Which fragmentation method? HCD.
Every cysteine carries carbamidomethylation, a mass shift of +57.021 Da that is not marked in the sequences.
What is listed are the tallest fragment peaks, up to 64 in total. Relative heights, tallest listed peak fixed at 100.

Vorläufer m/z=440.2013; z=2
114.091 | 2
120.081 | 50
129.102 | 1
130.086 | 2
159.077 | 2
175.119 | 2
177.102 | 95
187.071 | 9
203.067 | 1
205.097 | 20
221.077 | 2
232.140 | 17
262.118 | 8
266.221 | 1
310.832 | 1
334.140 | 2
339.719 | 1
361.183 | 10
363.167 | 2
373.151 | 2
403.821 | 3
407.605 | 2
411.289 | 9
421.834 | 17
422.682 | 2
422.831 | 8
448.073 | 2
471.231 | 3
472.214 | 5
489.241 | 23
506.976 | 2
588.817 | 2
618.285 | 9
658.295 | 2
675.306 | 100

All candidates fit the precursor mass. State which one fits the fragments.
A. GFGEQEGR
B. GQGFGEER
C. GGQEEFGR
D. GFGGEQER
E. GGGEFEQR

Final answer: A, GFGEQEGR. Matched b and y ions per candidate: 8 for A, 1 for B, 2 for C, 5 for D and 1 for E.

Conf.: firm, 99%
Fragment annotation:
175.12 y1
232.14 y2
361.18 y3
489.24 y4
618.29 y5
675.31 y6
205.10 b2
262.12 b3
471.23 y4-H2O
472.21 y4-NH3
373.15 b4-H2O
177.10 a2
159.08 GE-CO internal
187.07 GE internal
334.14 FGE internal
120.08 imm. F